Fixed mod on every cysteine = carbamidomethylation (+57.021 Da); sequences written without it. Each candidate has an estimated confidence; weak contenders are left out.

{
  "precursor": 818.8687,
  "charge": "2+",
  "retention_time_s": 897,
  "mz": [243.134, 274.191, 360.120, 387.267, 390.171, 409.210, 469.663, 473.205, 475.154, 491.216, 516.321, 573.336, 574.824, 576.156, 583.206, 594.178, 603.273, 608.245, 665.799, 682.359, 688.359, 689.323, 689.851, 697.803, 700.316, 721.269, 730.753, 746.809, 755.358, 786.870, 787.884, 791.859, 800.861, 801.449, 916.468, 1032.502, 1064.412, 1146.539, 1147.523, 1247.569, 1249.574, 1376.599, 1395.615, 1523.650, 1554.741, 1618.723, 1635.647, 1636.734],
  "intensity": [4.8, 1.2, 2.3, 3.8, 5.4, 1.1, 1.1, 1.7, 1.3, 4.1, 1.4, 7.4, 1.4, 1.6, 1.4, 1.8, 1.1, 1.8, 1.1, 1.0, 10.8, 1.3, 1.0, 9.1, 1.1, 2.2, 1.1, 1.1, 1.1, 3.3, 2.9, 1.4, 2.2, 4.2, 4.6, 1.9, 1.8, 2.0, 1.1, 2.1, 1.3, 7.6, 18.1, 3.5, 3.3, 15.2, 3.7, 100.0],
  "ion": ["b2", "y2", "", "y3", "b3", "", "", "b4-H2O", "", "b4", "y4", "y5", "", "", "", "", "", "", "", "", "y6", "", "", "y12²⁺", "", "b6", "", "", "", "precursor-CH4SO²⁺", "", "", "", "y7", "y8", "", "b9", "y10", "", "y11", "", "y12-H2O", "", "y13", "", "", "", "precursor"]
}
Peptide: LEM[Oxidation]TDDDLDGELVR (99%)
Mods: oxidation on M3
Molecular formula: C66H109N17O29S
Theoretical neutral mass: 1635.7298 Da
Precursor mass error: -4.2 ppm
Intensity explained: 71%
Backbone bonds with an ion: 11 of 13
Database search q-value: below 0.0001
Protein: Vacuolar protein sorting-associated protein 30 (VPS30, Q02948)
Location: 254-267
Observed mass: 1635.723 Da
Residues the ladder does not order: V13-R14

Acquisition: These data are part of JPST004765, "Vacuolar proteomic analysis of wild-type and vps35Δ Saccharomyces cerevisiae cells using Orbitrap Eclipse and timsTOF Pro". The specimen is from Saccharomyces cerevisiae. Label-free proteomics of vacuoles isolated from wild-type and vps35Δ (retromer-deficient) Saccharomyces cerevisiae BY4741 cells harvested at stationary phase. The aim is to identify retromer cargoes that accumulate on vacuoles when retromer fails and that promote vacuolar membrane curvature linked to lipid droplet degradation. Experimental condition: strain: BY4741; material: isolated vacuoles; genotype: wild type; time: stationary phase. Proteins were digested with trypsin.